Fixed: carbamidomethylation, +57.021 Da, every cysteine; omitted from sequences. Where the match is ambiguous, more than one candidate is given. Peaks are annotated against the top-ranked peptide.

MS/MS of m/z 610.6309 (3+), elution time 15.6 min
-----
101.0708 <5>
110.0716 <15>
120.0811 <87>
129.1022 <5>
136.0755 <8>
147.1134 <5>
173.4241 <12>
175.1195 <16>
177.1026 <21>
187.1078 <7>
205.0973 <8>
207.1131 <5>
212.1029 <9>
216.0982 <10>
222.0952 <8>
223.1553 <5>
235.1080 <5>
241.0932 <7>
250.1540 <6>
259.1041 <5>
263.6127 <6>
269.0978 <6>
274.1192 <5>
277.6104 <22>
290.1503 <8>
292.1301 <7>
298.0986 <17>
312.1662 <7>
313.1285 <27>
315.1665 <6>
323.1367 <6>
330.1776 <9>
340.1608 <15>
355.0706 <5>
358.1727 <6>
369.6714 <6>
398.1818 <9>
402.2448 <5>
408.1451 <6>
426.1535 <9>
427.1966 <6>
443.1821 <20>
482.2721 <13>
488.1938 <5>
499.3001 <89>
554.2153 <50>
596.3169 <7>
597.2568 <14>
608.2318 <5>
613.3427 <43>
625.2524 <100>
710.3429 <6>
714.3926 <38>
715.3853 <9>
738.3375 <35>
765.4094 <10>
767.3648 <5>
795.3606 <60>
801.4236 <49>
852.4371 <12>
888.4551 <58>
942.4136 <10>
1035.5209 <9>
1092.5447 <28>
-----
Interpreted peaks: 175.1195 -> y1 +R, 402.2448 -> y3 +NI, 499.3001 -> y4 +P, 250.1540 -> y4++, 613.3427 -> y5 +N, 714.3926 -> y6 +T, 801.4236 -> y7 +S, 888.4551 -> y8 +S, 1035.5209 -> y9 +F, 1092.5447 -> y10 +G, 298.0986 -> b2 +HC, 426.1535 -> b3 +Q, 554.2153 -> b4 +Q, 277.6104 -> b4++, 625.2524 -> b5 +A, 313.1285 -> b5++, 738.3375 -> b6 +I, 369.6714 -> b6++, 795.3606 -> b7 +G, 398.1818 -> b7++, 482.2721 -> y4-NH3, 596.3169 -> y5-NH3, 408.1451 -> b3-H2O, 269.0978 -> b4-NH3++, 608.2318 -> b5-NH3, 597.2568 -> a5, 710.3429 -> a6, 767.3648 -> a7, 177.1026 -> int(GF-CO), 205.0973 -> int(GF), 207.1131 -> int(FS-CO), 212.1029 -> int(NP), 216.0982 -> int(TN), 235.1080 -> int(FS), 274.1192 -> int(GFS-H2O), 292.1301 -> int(GFS), 427.1966 -> int(TNPN), 488.1938 -> int(CQQA), 101.0708 -> Imm-Q, 110.0716 -> Imm-H, 120.0811 -> Imm-F
Best candidate: HCQQAIGFSSTNPNIR
Probability: 99%
Mods: only the fixed ones
Elemental formula: C76H120N26O25S
Mass error: +3.8 ppm
Bond coverage: 13 of 15
Order not shown by the fragments: H1-C2, N14-I15

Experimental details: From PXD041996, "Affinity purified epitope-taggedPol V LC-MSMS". organism=Arabidopsis thaliana. Recorded for this sample: strain: T87 cell line; material: cultured cells; genotype: stably expressing 3xFLAG-10xHis-NRPE1 and GFP; extract: anti-FLAG affinity purified Pol V complex; medium: JPL3 medium. The protease used was trypsin. MS/MS on Q Exactive, fragmentation by HCD.